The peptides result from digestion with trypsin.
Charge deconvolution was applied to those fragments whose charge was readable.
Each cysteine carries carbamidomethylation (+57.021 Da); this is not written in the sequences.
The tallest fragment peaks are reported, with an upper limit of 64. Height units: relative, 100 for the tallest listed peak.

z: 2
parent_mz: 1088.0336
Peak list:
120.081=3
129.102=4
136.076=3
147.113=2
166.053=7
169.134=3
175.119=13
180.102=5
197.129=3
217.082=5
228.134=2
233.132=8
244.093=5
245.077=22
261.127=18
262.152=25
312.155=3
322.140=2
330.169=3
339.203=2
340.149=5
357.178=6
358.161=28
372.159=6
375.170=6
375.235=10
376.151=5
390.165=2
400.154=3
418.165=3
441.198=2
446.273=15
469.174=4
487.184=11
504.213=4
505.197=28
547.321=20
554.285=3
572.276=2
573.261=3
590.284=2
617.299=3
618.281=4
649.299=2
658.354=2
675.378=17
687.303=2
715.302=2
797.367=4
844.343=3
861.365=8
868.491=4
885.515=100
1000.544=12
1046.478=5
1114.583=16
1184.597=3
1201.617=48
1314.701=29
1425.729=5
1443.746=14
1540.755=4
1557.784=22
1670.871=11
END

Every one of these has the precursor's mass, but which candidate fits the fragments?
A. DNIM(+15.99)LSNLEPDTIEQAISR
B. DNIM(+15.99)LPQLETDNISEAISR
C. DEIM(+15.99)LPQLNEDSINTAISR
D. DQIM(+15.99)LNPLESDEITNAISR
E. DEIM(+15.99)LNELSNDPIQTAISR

E

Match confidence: secure
Marked peaks: 885.515: y8, 1201.617: y11, 1314.701: y12, 505.197: b4, 358.161: b3, 262.152: y2, 1557.784: y14, 245.077: b2, 547.321: y5, 261.127: int(IM(+15.99)), 675.378: y6, 1114.583: y10, 446.273: y4, 1443.746: y13, 175.119: y1, 1000.544: y9, 1670.871: y15, 487.184: b4-H2O, 375.235: y3, 861.365: b7, 233.132: int(IM(+15.99)-CO), 357.178: int(LNE), 375.170: int(M(+15.99)LN), 340.149: b3-H2O, 217.082: a2, 244.093: int(NE), 1425.729: y13-H2O, 504.213: int(M(+15.99)LNE), 618.281: b5, 868.491: y8-NH3, 1540.755: y14-NH3, 797.367: b7-CH4SO, 1184.597: y11-NH3, 330.169: a3, 554.285: b5-CH4SO, 844.343: b7-NH3, 441.198: b4-CH4SO, 590.284: a5, 658.354: y6-NH3, 339.203: int(PIQ), 228.134: int(LN), 715.302: b6-NH3